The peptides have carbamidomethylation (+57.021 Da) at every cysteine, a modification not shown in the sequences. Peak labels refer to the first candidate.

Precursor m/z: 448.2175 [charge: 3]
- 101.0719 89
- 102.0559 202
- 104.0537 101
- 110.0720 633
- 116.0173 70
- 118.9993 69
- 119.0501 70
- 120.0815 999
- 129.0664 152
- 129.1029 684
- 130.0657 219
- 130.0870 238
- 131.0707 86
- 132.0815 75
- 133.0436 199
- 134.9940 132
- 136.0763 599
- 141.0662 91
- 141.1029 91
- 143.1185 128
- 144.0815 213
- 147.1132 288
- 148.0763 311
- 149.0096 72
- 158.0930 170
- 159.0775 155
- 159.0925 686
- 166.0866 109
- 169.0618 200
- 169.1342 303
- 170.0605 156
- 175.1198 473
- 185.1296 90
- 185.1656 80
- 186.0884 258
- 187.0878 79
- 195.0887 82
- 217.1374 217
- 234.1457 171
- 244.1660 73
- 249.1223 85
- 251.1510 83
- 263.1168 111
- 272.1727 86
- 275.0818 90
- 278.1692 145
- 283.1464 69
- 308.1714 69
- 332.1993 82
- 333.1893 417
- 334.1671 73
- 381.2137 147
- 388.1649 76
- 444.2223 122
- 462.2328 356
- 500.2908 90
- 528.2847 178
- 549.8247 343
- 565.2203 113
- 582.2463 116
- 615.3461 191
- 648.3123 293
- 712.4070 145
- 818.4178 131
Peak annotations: 102.0559 -> Imm-E, 110.0720 -> Imm-H, 133.0436 -> a1, 158.0930 -> y1-NH3, 159.0925 -> Imm-W, 175.1198 -> y1, 263.1168 -> b4²⁺, 275.0818 -> b2, 308.1714 -> int(LHG), 333.1893 -> y3, 388.1649 -> b3, 444.2223 -> y4-H2O, 462.2328 -> y4, 565.2203 -> b5-NH3, 582.2463 -> b5, 648.3123 -> y5, 818.4178 -> y7
Putative IDs: {"CNLHGIWEGTR": 0.99}
Molecular formula: C57H87N19O17S
Theoretical neutral mass: 1341.6248 Da

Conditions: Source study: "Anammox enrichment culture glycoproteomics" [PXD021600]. Species in the dataset: Candidatus Kuenenia stuttgartensis and Candidatus Brocadia sapporoensis. Conditions of this sample: material: enrichment culture biomass. The proteins underwent trypsin digestion. Spectra were acquired by HCD fragmentation; the instrument was Q Exactive.